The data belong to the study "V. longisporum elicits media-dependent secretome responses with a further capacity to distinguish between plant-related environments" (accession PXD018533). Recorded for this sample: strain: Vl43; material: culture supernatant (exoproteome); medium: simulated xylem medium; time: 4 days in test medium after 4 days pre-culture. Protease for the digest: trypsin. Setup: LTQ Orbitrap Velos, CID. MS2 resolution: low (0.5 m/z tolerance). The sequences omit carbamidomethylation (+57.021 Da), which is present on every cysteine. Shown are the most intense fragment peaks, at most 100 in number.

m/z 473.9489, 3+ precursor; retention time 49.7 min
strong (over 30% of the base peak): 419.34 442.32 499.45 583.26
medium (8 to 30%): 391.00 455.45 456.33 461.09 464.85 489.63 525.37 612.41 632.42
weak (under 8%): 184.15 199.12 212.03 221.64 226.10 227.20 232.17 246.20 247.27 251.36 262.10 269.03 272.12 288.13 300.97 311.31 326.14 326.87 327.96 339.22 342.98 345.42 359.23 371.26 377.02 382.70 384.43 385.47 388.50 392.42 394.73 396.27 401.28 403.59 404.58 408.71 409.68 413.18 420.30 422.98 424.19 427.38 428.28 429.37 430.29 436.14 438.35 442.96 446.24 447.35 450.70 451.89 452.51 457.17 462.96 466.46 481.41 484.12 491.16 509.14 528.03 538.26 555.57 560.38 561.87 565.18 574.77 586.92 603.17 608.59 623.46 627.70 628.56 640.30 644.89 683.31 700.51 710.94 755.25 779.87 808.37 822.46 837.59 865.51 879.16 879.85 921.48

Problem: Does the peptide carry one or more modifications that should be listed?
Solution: No, none.

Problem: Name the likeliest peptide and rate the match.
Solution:
1. GVDVVLGPAIGPLGR (99%)

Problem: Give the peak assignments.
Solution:
ion	m/z
y(9)++	419.34
b(6)	583.26
y(5)	499.45
y(4)	442.32
b(10)++	461.09
y(11)++	525.37
y(13)++	632.42
y(8)++	391.00
y(6)	612.41
b(11)++	489.63
b(4)	371.26
b(7)	640.30
b(9)	808.37
b(10)	921.48
y(2)	232.17
b(3)	272.12
y(9)	837.59